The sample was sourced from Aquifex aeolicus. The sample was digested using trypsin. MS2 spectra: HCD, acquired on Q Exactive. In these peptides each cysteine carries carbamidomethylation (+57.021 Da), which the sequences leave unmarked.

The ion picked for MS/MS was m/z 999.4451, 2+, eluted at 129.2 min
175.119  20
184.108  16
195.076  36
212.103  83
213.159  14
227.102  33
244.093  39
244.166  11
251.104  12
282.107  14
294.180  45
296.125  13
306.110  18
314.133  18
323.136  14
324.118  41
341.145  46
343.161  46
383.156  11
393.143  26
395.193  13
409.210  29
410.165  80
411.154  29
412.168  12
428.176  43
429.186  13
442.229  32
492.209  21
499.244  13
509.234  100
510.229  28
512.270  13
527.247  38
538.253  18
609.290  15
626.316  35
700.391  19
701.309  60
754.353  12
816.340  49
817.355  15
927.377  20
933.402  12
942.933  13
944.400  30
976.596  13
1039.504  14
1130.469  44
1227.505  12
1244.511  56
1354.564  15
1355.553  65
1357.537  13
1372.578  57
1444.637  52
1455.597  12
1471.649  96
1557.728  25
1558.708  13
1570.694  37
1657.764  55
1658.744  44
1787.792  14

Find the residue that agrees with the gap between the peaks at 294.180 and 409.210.
A residue mass of 115.027, that of aspartate (D), matches the observed gap of 115.030.

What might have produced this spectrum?
NPESVVQNWQDYEDFK
Confidence: 0.99

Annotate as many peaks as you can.
184.108 a2; 195.076 b2-17; 212.103 b2; 227.102 PE internal; 244.093 QD internal; 294.180 y2; 296.125 PES-18 internal; 314.133 PES internal; 323.136 b3-18; 324.118 b3-17; 341.145 b3; 409.210 y3; 410.165 b4-18; 411.154 b4-17; 428.176 b4; 429.186 QNW internal; 509.234 b5-18; 510.229 b5-17; 512.270 PESVV internal; 527.247 b5; 538.253 y4; 609.290 b6-17; 626.316 b6; 701.309 y5; 816.340 y6; 927.377 y7-17; 944.400 y7; 1130.469 y8; 1227.505 y9-17; 1244.511 y9; 1354.564 y10-18; 1355.553 y10-17; 1372.578 y10; 1471.649 y11; 1570.694 y12; 1657.764 y13

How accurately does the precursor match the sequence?
Calc. m/z 999.4474, error -2.3 ppm.